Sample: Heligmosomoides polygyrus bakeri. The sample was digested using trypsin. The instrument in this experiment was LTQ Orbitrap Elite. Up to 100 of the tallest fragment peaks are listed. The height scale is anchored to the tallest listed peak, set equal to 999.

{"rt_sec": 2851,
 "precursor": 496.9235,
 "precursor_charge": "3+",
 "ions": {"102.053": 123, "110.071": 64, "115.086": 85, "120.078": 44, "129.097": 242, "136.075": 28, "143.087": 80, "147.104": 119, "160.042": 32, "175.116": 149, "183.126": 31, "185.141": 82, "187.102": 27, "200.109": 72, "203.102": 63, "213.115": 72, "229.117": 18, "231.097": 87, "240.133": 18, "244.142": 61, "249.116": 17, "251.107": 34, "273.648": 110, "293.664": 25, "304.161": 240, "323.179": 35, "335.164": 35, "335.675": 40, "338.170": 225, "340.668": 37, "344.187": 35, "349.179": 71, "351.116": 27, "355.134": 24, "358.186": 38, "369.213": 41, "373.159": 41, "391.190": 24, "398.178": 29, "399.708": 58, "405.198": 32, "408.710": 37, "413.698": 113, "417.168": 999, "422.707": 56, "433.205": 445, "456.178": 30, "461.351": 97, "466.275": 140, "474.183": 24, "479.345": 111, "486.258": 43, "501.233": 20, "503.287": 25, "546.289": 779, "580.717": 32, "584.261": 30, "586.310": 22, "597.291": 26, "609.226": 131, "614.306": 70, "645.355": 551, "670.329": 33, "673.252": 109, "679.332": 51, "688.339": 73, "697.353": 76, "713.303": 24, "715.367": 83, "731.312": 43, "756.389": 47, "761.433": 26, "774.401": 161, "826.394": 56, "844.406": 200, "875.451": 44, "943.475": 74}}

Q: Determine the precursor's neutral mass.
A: By the relation M = (m/z − 1.00728) × 3, M is 1487.749 Da.

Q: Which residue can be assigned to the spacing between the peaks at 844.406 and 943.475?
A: The gap comes to 99.069. The residue that fits is valine (V), residue mass 99.068.

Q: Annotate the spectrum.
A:
  203.102 internal TE-CO
  229.117 internal EV
  231.097 internal TE
  273.648 y(4)++
  304.161 y(2)+
  323.179 y(5)++
  349.179 b(6)-H2O++
  358.186 b(6)++
  413.698 b(7)-H2O++
  422.707 b(7)++
  433.205 y(3)+
  474.183 internal EDQT
  486.258 b(4)+
  501.233 internal KEDQ
  546.289 y(4)+
  597.291 b(5)-NH3+
  645.355 y(5)+
  679.332 y(11)-H2O++
  688.339 y(11)++
  697.353 b(6)-H2O+
  715.367 b(6)+
  756.389 y(6)-H2O+
  774.401 y(6)+
  826.394 b(7)-H2O+
  844.406 b(7)+
  875.451 y(7)+
  943.475 b(8)+

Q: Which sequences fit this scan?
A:
1. IKEDQTEVLEER 99%

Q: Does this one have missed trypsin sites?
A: Cleavage did not occur after K2; the total is 1.

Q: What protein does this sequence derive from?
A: Heat shock protein 90 (HPBE_LOCUS7885, A0A183FL08), residues 183 to 194.

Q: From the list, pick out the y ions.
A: y2, y3, y4, y5, y6, y7 and y11.

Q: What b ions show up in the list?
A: b4, b6, b7 and b8.